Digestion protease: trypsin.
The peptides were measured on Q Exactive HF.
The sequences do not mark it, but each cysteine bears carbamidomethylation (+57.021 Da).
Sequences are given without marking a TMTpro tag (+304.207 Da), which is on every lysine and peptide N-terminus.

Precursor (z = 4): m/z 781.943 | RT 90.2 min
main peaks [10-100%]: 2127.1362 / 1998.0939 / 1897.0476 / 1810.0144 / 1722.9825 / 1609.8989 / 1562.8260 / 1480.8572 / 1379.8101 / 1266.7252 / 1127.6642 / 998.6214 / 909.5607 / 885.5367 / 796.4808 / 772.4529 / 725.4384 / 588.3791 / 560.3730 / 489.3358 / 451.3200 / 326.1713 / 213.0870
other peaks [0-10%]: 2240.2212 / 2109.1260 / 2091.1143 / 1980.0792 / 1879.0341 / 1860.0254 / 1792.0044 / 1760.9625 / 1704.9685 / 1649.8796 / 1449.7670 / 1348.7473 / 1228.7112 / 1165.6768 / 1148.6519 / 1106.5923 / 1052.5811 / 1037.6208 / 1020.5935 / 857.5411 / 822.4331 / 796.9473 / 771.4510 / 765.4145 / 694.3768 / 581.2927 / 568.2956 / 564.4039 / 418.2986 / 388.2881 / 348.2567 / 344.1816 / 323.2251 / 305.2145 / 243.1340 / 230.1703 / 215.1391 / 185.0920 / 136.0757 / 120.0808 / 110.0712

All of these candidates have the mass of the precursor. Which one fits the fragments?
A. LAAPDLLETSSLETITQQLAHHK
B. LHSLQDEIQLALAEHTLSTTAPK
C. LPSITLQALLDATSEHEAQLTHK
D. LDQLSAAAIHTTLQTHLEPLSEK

The answer is A.

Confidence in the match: 99%
Peak assignments: 772.4529 is b5, 885.5367 is b6, 560.3730 is b3, 1609.8989 is y11, 1266.7252 is y8, 1480.8572 is y10, 998.6214 is b7, 451.3200 is y1, 588.3791 is y2, 1897.0476 is y14, 1810.0144 is y13, 1998.0939 is y15, 725.4384 is y3, 1722.9825 is y12, 213.0870 is internal-PD, 1379.8101 is y9, 1127.6642 is b8, 2127.1362 is y16, 796.4808 is y4, 489.3358 is b2, 326.1713 is internal-PDL, 909.5607 is y5, 2109.1260 is y16-18, 1228.7112 is b9, 418.2986 is b1, 243.1340 is internal-LE, 1165.6768 is y7, 1037.6208 is y6, 857.5411 is a6, 1148.6519 is y7-17, 305.2145 is tag ion, 1879.0341 is y14-18, 1980.0792 is y15-18, 796.9473 is y11-17^2, 110.0712 is immonium H, 1020.5935 is y6-17, 1792.0044 is y13-18, 185.0920 is internal-PD-28, 215.1391 is internal-TI, 1704.9685 is y12-18, 568.2956 is internal-PDLLE, 344.1816 is internal-LET, 2240.2212 is y17